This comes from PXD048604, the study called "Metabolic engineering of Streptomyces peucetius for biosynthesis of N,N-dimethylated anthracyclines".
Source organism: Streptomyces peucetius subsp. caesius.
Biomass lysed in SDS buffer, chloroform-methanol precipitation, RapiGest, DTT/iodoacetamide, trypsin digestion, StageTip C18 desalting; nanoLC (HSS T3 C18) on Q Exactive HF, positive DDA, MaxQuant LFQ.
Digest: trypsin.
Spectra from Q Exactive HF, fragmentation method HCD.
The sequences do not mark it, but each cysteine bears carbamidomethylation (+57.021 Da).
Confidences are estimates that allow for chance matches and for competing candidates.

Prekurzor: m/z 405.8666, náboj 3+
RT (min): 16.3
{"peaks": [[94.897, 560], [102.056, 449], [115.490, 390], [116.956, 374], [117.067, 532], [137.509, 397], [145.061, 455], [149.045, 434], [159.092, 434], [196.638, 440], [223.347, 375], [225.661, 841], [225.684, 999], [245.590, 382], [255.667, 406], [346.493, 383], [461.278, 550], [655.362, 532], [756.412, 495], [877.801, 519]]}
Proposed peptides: {"SGEWTGHTGKR": "strong, 90%"}
Elemental formula: C51H78N18O17; Precursor mass error: -1.0 ppm; Backbone bonds with an ion: 4 of 10; Order not shown by the fragments: S1-G2, E3-W4, G6-H7, T8-R11
Explained peaks: 461.278 [y(4)]; 655.362 [y(6)]; 756.412 [y(7)]; 145.061 [b(2)]; 117.067 [a(2)]; 102.056 [E immonium]; 159.092 [W immonium]